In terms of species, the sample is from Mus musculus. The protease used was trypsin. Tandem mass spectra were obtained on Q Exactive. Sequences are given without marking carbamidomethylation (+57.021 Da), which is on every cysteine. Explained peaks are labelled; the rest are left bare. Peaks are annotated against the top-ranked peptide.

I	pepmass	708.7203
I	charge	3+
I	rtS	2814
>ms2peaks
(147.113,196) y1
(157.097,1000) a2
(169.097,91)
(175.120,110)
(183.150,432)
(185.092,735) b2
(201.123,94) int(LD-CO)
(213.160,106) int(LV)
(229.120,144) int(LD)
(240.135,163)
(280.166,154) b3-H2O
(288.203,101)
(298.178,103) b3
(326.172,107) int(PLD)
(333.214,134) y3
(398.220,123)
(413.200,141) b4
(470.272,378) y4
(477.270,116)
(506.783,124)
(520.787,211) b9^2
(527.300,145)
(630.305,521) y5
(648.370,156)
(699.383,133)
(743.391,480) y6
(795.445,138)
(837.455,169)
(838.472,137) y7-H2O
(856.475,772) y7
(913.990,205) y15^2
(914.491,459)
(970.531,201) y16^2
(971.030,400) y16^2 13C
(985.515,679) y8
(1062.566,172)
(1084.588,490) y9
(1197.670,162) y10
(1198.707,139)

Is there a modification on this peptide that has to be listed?
No, none to report.

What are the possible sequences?
SPLDEKEKLVELLCHSVK, 99%

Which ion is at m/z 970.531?
At m/z 970.531 the ion is y16^2, which denotes the last 16 residues (LDEKEKLVELLCHSVK), charge 2+.

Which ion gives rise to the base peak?
m/z 157.097 is a2: the first 2 residues (SP), charge 1+, minus CO.